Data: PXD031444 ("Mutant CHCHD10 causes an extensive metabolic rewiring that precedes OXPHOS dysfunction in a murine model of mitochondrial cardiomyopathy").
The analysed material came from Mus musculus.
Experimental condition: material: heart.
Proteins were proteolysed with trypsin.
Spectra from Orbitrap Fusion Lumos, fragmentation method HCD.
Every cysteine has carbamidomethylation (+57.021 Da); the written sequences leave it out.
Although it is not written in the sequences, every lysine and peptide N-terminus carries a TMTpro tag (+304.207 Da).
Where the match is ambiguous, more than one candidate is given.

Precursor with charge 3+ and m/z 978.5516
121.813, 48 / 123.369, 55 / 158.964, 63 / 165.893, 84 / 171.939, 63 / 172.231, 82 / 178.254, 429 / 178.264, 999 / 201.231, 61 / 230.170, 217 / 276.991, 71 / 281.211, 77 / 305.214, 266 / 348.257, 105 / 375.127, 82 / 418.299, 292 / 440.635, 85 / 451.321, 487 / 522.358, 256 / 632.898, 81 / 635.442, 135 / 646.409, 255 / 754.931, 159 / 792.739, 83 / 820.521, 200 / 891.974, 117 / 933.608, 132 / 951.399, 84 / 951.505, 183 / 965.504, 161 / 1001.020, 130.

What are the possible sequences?
IIDWKEDCNFALGQLAK (confidence 0.99)

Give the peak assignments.
mz,ion
451.321,y1+
522.358,y2+
635.442,y3+
820.521,y5+
933.608,y6+
418.299,b1+
646.409,b3+
632.898,b5++
754.931,b7++
891.974,b9++
965.504,b10++
1001.020,b11++
305.214,tag ion

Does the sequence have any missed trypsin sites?
1 missed: after K5.

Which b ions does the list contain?
b1, b3, b5, b7, b9, b10 and b11.

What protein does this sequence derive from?
DIS3-like exonuclease 2 (Dis3l2, Q8CI75), residues 303 to 319.